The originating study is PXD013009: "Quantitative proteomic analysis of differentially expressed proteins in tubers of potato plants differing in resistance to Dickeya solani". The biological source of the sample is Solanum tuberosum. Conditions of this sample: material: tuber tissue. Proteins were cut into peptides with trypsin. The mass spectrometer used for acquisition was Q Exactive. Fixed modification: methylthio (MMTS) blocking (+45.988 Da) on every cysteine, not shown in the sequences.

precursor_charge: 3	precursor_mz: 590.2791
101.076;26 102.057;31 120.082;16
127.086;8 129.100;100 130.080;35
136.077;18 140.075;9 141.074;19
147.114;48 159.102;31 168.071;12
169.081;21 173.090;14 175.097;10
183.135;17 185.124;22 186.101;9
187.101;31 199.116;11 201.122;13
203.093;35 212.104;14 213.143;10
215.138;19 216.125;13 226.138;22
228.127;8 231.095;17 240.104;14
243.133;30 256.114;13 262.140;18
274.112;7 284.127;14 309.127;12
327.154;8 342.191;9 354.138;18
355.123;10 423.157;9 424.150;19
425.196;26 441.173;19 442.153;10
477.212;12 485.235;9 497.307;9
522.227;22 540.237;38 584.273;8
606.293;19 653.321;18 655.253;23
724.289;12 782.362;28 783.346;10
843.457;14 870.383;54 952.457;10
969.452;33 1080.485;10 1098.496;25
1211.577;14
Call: QGADSVLEVSKDDYDK
Certainty: very strong
Other contenders: -
Modifications: none | Calculated monoisotopic mass: 1767.8163 Da | Matched intensity: 38% | Bonds covered: 10 of 15 | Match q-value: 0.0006 | Observed mass: 1767.815 Da | Order not fixed by the main ion series: Q1-V6
Peak assignments: 870.383 y7; 147.114 y1; 540.237 y4; 969.452 y8; 782.362 b8-H2O; 425.196 y3; 1098.496 y9; 655.253 y5; 522.227 y4-H2O; 606.293 y10++; 441.173 b5-H2O; 653.321 b7-H2O; 136.077 imm. Y; 354.138 b4-H2O; 262.140 y2; 1211.577 y10; 355.123 b4-NH3; 442.153 b5-NH3; 1080.485 y9-H2O; 783.346 y6; 485.235 y8++; 584.273 parent-H2O+++